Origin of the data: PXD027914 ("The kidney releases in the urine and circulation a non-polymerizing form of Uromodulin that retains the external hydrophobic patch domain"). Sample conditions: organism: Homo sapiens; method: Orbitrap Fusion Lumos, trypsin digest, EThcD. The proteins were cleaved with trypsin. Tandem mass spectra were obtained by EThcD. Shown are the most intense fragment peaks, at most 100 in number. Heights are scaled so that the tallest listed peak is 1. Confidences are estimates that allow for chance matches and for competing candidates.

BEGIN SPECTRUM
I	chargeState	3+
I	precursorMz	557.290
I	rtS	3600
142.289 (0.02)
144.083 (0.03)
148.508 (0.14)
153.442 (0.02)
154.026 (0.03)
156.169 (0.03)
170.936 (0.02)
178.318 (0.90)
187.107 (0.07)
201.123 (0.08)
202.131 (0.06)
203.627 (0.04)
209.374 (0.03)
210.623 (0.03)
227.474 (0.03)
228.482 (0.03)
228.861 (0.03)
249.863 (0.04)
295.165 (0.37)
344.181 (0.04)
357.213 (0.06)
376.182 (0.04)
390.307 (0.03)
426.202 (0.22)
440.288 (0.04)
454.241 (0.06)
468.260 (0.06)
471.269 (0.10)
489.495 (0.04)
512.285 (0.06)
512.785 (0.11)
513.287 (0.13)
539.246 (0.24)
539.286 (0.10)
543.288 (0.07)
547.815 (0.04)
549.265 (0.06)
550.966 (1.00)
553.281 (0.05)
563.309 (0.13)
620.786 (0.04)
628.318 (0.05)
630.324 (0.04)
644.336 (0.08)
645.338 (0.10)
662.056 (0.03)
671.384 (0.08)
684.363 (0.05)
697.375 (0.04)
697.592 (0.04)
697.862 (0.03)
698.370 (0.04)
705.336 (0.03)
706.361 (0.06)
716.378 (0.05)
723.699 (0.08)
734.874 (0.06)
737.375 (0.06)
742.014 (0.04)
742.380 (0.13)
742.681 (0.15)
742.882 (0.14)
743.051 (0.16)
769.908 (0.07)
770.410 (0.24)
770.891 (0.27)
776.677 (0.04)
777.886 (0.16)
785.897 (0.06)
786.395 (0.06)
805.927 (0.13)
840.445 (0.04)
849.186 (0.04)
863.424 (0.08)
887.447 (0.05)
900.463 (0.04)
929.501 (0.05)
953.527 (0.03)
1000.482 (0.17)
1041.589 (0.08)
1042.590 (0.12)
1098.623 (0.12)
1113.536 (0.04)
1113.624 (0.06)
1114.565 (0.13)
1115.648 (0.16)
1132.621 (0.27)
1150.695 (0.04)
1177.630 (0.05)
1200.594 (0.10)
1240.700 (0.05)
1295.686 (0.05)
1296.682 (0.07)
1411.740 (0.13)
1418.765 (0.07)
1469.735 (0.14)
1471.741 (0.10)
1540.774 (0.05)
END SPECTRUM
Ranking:
1. VSGDYNPIHLSAPTAK, very strong, 99%
Mods: none | Calculated monoisotopic mass: 1668.8471 Da | Matched intensity: 25% | Bonds covered: 9 of 15 | Neutral mass: 1668.848 Da | Residues the ladder does not order: G3-D4, N6-I8, L10-S11, A12-T14
Annotated peaks: 742.380 -> y14++, 785.897 -> y15++, 202.131 -> z2, 471.269 -> z5, 671.384 -> z7, 1132.621 -> z11, 1295.686 -> z12, 777.886 -> z15++, 187.107 -> b2, 376.182 -> c4, 539.246 -> c5, 863.424 -> c8, 1000.482 -> c9, 1200.594 -> c11, 1469.735 -> c14, 1540.774 -> c15, 770.891 -> c15++, 201.123 -> y2-NH3, 742.882 -> y14++ iso1, 786.395 -> y15++ iso1, 1296.682 -> z12 iso1